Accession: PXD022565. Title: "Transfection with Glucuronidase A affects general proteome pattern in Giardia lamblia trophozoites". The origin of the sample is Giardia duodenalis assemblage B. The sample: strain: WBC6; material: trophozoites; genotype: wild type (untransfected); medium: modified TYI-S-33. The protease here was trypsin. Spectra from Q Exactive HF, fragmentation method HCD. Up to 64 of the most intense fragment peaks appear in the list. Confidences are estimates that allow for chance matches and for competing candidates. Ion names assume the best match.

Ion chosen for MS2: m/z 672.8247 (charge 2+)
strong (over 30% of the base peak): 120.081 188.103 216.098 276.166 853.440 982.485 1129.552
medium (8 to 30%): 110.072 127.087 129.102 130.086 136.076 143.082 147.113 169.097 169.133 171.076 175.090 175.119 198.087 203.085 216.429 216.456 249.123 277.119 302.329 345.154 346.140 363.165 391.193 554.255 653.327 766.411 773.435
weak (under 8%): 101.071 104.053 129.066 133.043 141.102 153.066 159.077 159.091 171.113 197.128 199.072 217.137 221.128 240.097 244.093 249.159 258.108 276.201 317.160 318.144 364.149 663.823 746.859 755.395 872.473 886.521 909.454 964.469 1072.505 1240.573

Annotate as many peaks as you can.
175.119 y1 +R; 276.166 y2 +T; 391.193 y3 +D; 554.255 y4 +Y; 653.327 y5 +V; 766.411 y6 +L; 853.440 y7 +S; 982.485 y8 +E; 1129.552 y9 +F; 216.098 b2 +NT; 363.165 b3 +F; 964.469 y8-H2O; 198.087 b2-H2O; 199.072 b2-NH3; 345.154 b3-H2O; 346.140 b3-NH3; 188.103 a2; 663.823 precursor-H2O(2+); 221.128 int. TF-CO; 249.123 int. TF; 277.119 int. FE; 364.149 int. FES; 120.081 immonium F; 136.076 immonium Y

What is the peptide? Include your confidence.
NTFESLVYDTR
Assignment confidence: confident

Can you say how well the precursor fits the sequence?
Theoretical m/z 672.8251; mass error -0.7 ppm.

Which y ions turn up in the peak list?
y1, y2, y3, y4, y5, y6, y7, y8 and y9.